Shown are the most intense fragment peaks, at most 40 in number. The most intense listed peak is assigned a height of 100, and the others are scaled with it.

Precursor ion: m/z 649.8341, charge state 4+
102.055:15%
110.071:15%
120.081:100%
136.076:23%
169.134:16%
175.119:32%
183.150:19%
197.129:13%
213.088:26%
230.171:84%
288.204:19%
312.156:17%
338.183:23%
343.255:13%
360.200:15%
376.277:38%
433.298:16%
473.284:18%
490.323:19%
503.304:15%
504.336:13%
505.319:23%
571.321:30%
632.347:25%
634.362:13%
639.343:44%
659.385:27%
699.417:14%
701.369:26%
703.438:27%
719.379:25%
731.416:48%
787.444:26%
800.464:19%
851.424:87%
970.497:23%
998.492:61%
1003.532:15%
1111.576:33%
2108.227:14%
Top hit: (+229.16)-AHSNPDFLPVDNC(+57.02)LQSVLGQR, 0.90
Matched intensity: 56% | Bond coverage: 9 of 20 | From protein: Striatin-interacting protein 1 (STRIP1, Q5VSL9) | Taxon: Homo sapiens | Neutral mass: 2595.307 Da
Fragment assignments: immonium F at 120.081; b6 at 851.424; cleaved tag at 230.171; b7 at 998.492; b4 at 639.343; b8 at 1111.576; y1 at 175.119; y6 at 659.385; int PD at 213.088; y7 at 787.444; y17-H2O²⁺ at 970.497; y4 at 473.284; int PVD at 312.156; int PV-CO at 169.134; immonium H at 110.071; y3 at 360.200; int PV at 197.129

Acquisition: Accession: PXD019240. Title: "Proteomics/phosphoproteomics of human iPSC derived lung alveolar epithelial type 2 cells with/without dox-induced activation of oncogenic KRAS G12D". The sample derives from Homo sapiens. Digestion protease: trypsin. For these measurements the instrument was Q Exactive HF-X. Charge deconvolution was applied to those fragments whose charge was readable.